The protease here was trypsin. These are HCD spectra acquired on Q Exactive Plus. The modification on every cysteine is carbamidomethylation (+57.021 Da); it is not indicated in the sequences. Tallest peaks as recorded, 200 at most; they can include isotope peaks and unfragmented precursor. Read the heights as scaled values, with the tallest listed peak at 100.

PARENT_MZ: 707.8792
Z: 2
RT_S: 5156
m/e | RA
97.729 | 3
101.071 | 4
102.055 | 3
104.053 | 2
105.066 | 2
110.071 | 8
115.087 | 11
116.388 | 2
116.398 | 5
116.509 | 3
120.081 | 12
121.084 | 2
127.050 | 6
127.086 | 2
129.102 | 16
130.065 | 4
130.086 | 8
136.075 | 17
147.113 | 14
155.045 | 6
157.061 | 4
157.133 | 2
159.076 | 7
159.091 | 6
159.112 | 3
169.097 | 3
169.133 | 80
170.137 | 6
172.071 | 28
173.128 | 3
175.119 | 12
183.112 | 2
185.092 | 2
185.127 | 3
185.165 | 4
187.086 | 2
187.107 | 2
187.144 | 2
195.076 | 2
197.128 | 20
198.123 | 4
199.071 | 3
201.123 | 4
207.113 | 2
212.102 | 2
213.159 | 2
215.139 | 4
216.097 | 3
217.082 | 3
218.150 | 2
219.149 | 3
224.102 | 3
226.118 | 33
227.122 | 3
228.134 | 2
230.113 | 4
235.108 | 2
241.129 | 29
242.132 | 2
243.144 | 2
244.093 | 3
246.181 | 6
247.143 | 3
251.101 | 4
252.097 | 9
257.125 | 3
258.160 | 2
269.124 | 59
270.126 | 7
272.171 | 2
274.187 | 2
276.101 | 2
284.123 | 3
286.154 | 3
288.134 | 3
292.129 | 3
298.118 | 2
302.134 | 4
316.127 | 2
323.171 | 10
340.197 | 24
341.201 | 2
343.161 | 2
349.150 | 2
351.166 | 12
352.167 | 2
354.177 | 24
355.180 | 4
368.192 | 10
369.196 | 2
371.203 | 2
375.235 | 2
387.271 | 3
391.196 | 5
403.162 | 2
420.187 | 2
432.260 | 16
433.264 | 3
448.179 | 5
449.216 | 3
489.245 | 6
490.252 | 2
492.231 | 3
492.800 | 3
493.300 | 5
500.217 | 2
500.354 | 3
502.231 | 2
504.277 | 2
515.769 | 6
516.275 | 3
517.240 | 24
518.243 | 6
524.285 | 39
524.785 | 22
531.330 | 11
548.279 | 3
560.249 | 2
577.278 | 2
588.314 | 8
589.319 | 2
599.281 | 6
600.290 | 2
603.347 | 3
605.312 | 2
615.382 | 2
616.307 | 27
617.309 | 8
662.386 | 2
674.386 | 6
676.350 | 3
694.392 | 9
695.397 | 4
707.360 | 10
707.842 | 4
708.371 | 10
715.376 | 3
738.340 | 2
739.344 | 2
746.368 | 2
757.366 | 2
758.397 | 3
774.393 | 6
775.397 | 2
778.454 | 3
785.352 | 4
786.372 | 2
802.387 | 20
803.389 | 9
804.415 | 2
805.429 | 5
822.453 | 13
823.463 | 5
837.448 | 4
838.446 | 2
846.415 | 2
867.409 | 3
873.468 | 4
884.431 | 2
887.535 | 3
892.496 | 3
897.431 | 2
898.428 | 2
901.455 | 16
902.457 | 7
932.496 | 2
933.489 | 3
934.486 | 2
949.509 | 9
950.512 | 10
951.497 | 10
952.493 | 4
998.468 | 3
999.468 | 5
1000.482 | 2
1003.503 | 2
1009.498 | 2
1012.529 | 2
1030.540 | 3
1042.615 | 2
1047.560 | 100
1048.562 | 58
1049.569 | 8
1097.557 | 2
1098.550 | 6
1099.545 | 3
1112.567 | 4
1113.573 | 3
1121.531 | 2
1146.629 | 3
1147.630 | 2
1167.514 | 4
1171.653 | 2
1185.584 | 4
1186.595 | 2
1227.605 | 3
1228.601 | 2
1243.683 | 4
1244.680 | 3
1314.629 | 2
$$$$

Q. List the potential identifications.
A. {"GNPVPQQYVWVK": "99%"}

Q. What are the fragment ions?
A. y_1 at 147.113; y_2 at 246.181; y_3 at 432.260; y_4 at 531.330; y_5 at 694.392; y_6 at 822.453; y_7 at 950.512; y_8 at 1047.560; y_8²⁺ at 524.285; y_9 at 1146.629; y_10 at 1243.683; b_2 at 172.071; b_3 at 269.124; b_4 at 368.192; b_8 at 884.431; y_1-H2O at 129.102; y_1-NH3 at 130.086; y_6-NH3 at 805.429; y_7-NH3 at 933.489; y_8-NH3 at 1030.540; y_8-NH3²⁺ at 515.769; b_2-NH3 at 155.045; b_3-NH3 at 252.097; b_4-NH3 at 351.166; a_3 at 241.129; a_4 at 340.197; int(PV-CO) at 169.133; int(PV) at 197.128; int(PQ-CO) at 198.123; int(NP) at 212.102; int(PQ) at 226.118; int(QQ) at 257.125; int(VW-CO) at 258.160; int(VW) at 286.154; int(QY) at 292.129; int(PQQ) at 354.177; int(QYV) at 391.196; int(QQY) at 420.187; int(YVW) at 449.216; int(PQQY) at 517.240; int(QYVW) at 577.278; int(PQQYV) at 616.307; int(PQQYVW) at 802.387; imm. Q at 101.071; imm. Y at 136.075; imm. W at 159.091; int(PV-CO) 13C at 170.137; int(PQ) 13C at 227.122; a_3 13C at 242.132; b_3 13C at 270.126; a_4 13C at 341.201; b_4-NH3 13C at 352.167; int(PQQ) 13C at 355.180; b_4 13C at 369.196; y_3 13C at 433.264; y_8-NH3²⁺ 13C at 516.275; int(PQQY) 13C at 518.243; y_8²⁺ 13C at 524.785; int(PQQYV) 13C at 617.309; y_5 13C at 695.397; int(PQQYVW) 13C at 803.389; y_6 13C at 823.463; y_7-NH3 13C at 934.486; y_8 13C at 1048.562; y_8 13C2 at 1049.569; y_9 13C at 1147.630; y_10 13C at 1244.680

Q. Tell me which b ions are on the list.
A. b2, b3, b4 and b8.